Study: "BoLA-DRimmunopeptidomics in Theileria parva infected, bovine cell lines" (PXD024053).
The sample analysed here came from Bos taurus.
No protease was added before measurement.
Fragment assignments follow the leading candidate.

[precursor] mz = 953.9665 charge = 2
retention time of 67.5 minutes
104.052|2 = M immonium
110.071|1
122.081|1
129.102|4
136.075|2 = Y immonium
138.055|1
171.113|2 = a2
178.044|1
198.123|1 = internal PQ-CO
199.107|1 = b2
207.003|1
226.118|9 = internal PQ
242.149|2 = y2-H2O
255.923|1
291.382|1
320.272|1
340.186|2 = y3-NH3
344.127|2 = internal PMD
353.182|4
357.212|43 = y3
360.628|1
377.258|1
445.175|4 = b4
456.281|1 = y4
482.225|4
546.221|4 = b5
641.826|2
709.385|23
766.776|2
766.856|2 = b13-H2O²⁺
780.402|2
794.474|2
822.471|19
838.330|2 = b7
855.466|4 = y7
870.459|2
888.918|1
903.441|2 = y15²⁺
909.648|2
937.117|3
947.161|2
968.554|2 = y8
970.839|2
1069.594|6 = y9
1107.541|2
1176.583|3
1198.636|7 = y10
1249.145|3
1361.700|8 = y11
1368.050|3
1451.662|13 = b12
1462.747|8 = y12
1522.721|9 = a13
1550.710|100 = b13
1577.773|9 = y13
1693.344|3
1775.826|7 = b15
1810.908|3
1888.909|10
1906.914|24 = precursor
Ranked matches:
  TPMDTYETLNREVPQL (99%)
PTMs: none
Precursor error: +2.2 ppm
Share of listed intensity explained: 72%
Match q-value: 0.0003
Protein match: Transferrin receptor protein 1 (TFRC, A0AAA9U1C1)
Protein positions: 614-629
Organism: Bos taurus
Observed mass: 1905.918 Da
Residues the ladder does not order: N10-E12, P14-Q15